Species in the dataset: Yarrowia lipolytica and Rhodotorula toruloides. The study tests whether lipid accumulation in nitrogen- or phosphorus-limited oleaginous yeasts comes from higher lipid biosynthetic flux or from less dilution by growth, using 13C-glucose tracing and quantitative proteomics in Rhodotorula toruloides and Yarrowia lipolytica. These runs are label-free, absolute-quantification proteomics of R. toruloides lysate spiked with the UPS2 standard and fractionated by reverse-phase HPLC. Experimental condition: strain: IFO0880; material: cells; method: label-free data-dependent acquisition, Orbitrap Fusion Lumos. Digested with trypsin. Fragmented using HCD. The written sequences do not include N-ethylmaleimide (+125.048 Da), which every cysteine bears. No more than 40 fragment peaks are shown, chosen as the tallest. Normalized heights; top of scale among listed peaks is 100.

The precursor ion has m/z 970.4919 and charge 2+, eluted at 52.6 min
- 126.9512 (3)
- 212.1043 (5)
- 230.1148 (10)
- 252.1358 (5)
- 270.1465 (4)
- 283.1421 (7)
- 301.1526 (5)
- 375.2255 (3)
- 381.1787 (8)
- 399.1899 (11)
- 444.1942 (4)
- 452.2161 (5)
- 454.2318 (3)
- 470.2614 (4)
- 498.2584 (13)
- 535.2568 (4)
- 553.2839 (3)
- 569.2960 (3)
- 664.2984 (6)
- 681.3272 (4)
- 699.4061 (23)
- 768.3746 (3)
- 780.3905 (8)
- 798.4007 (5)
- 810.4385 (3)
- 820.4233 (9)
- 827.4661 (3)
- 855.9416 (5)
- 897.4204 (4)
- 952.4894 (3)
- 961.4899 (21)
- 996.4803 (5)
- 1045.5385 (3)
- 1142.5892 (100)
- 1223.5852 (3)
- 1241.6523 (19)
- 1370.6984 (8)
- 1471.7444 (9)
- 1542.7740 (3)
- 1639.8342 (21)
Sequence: QTAPATEVPSMQPQVEVK (confident)
Modified residues: none | Elemental formula: C83H138N22O29S | Theoretical neutral mass: 1938.9721 Da | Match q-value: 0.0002 | Protein's organism: Rhodotorula toruloides | Stretches of unproven order: Q1-T2, S10-M11, P13-V15, E16-K18
Annotated peaks: 212.1043 = b2-H2O, 230.1148 = b2, 252.1358 = TAP-H2O internal, 270.1465 = TAP internal, 283.1421 = b3-H2O, 301.1526 = b3, 375.2255 = y3, 381.1787 = b4-NH3, 399.1899 = PATE internal, 444.1942 = PSMQ internal, 452.2161 = b5-NH3, 454.2318 = PQVE internal, 498.2584 = PATEV internal, 681.3272 = b7-H2O, 699.4061 = y6, 780.3905 = b8-H2O, 798.4007 = b8, 810.4385 = y7-NH3, 820.4233 = y15²⁺, 827.4661 = y7, 855.9416 = y16²⁺, 961.4899 = precursor-H2O²⁺, 1045.5385 = y9, 1142.5892 = y10, 1223.5852 = b12-H2O, 1241.6523 = y11, 1370.6984 = y12, 1471.7444 = y13, 1542.7740 = y14, 1639.8342 = y15